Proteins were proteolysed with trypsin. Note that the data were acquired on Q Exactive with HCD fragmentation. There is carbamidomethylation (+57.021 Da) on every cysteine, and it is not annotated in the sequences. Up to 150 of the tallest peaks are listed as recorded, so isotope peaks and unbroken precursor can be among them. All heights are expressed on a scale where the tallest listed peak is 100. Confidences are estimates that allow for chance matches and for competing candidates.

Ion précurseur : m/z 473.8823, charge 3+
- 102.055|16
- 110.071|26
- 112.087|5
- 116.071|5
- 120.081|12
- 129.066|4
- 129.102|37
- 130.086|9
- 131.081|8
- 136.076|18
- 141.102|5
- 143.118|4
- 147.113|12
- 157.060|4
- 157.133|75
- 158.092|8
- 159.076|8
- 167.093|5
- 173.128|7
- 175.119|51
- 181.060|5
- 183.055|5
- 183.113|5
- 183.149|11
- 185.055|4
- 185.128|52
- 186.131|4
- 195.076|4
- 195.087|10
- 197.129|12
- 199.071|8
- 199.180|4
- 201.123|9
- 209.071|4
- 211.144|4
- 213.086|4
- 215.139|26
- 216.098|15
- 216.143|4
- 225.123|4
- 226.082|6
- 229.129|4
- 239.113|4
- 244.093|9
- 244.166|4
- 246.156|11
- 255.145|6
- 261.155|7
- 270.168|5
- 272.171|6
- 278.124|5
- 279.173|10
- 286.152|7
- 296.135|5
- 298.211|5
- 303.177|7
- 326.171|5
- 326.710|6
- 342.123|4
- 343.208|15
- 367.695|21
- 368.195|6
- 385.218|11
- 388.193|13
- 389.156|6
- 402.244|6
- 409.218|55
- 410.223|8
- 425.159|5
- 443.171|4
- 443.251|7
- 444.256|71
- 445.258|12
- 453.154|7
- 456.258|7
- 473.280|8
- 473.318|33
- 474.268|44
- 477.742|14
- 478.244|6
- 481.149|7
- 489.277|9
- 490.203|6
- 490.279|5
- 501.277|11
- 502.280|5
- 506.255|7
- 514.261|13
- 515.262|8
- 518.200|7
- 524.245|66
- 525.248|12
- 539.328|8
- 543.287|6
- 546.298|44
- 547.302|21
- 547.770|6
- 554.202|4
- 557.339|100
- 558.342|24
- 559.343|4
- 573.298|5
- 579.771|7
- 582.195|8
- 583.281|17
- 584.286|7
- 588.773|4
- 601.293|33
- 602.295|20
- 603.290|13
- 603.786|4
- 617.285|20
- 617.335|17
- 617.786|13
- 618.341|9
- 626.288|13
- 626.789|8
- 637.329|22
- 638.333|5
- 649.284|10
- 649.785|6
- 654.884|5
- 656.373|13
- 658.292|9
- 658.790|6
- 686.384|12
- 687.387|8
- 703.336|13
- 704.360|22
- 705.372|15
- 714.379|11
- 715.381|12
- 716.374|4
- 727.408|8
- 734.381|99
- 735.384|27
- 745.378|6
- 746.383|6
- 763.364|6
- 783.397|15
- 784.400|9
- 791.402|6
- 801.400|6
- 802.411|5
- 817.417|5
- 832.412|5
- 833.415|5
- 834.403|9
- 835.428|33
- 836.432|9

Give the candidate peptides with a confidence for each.
NEM[Oxidation]GHTPLDYAR
Confidence: almost certain
Alternative assignments: none

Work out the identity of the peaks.
734.381 (y6); 524.245 (y4); 409.218 (y3); 175.119 (y1); 835.428 (y7); 735.384 (y6 13C); 110.071 (imm(H)); 637.329 (y5); 367.695 (y6++); 136.076 (imm(Y)); 102.055 (imm(E)); 216.098 (a2); 477.742 (y8-H2O++); 525.248 (y4 13C); 246.156 (y2); 836.432 (y7 13C); 244.093 (b2); 410.223 (y3 13C); 158.092 (y1-NH3); 506.255 (y9-H2O++); 579.771 (y10-H2O++); 478.244 (y8-H2O++ 13C); 226.082 (b2-H2O); 368.195 (y6++ 13C); 278.124 (internal GHT-H2O); 638.333 (y5 13C); 326.171 (internal PLD); 817.417 (y7-H2O); 296.135 (internal GHT); 112.087 (imm(R-NH3)); 716.374 (y6-H2O); 342.123 (internal M[Oxidation]GH); 588.773 (y10++); 229.129 (y2-NH3); 443.171 (internal M[Oxidation]GHT)

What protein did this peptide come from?
Mitochondrial disaggregase (CLPB, Q9H078), residues 296 to 307.

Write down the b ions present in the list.
b2.

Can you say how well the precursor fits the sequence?
By calculation the m/z is 473.8822, which means an error of +0.1 ppm.

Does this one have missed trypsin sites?
No missed cleavages.